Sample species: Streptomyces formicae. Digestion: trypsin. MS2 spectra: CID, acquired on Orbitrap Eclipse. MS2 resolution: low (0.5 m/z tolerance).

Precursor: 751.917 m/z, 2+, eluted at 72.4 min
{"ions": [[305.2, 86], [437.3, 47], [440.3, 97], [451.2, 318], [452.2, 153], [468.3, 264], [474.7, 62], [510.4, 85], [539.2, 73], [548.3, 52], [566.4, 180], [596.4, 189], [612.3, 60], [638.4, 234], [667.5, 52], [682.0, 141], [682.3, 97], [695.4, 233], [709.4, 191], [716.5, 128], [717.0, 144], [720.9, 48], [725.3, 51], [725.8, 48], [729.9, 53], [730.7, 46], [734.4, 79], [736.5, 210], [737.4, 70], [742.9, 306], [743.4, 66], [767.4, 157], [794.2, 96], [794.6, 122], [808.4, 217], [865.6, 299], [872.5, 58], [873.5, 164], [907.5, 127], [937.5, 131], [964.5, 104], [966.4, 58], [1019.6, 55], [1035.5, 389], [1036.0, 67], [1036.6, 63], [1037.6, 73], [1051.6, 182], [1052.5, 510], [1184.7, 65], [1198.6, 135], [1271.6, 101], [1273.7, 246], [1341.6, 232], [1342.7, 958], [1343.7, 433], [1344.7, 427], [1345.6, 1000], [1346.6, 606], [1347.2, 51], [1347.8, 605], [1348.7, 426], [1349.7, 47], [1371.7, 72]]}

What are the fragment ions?
y6 = 638.4 | y7 +A = 709.4 | y8 +V = 808.4 | y9 +V = 907.5 | y10 +Q = 1035.5 | b1 +[+304.2071]-Y = 468.3 | b2 +Q = 596.4 | b3 +V = 695.4 | b4 +V = 794.6 | b5 +A = 865.6 | b6 +T = 966.4 | b7 +A = 1037.6 | b8 +F = 1184.7 | b9 +S = 1271.6 | b7-H2O = 1019.6 | a1 = 440.3 | a3 = 667.5 | parent-H2O++ = 742.9

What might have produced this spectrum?
[+304.2071]-YQVVATAFSGR
Confidence in the match: near certain